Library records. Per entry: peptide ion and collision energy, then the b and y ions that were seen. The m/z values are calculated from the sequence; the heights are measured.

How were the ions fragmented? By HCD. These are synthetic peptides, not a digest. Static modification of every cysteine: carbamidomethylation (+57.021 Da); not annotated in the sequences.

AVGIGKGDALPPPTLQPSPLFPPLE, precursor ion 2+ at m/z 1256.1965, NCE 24
228.1343 1 b3
261.1445 1 y2
341.2183 1 b4
358.1973 1 y3
398.2398 1 b5
455.2500 100 y4
526.3348 1 b6
583.3562 1 b7
602.3184 7 y5
694.4008 1 b15++
698.3832 1 b8
758.4301 1 b16++
769.4203 2 b9
812.4553 6 y7
850.4725 1 b18++
882.5043 42 b10
899.4873 1 y8
955.5410 1 b20++
979.5571 4 b11
996.5400 7 y9
1029.0751 5 b21++
1076.6099 1 b12
1077.6016 2 b22++
1086.0909 1 y21++
1124.5986 3 y10
1126.1279 1 b23++
1142.6331 1 y22++
1171.1438 1 y23++
1173.6626 1 b13
1182.6699 2 b24++
1237.6827 1 y11
1274.7103 1 b14
1338.7303 1 y12
1387.7944 3 b15
1435.7832 1 y13
1515.8529 7 b16
1532.8359 2 y14
1612.9058 1 b17
1629.8887 22 y15
1699.9377 3 b18
1742.9728 1 y16
1910.0746 2 b20

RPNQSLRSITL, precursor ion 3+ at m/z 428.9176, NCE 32
132.1019 100 y1
233.1496 26 y2
254.1611 30 b2
368.2041 13 b3
426.7436 48 b7++
470.2596 92 b8++
496.2627 15 b4
526.8016 67 b9++
577.3254 71 b10++
583.2947 5 b5
589.3668 11 y5
696.3787 5 b6
702.4509 13 y6
789.4828 15 y7

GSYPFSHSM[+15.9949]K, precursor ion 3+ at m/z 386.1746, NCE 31
145.0608 20 b2
147.1128 23 y1
259.6232 3 y4++
294.1482 3 y2
303.1392 9 y5++
376.6734 14 y6++
381.1802 24 y3
425.1998 100 y7++
506.7315 4 y8++
518.2391 13 y4
605.2712 52 y5
752.3396 42 y6
849.3923 9 y7

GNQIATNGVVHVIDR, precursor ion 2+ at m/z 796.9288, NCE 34
172.0717 24 b2
175.1190 91 y1
290.1459 19 y2
300.1302 73 b3
639.3573 37 y5
738.4257 26 y6
894.5156 49 y8
1008.5585 26 y9
1109.6062 56 y10
1180.6433 100 y11
1293.7274 17 y12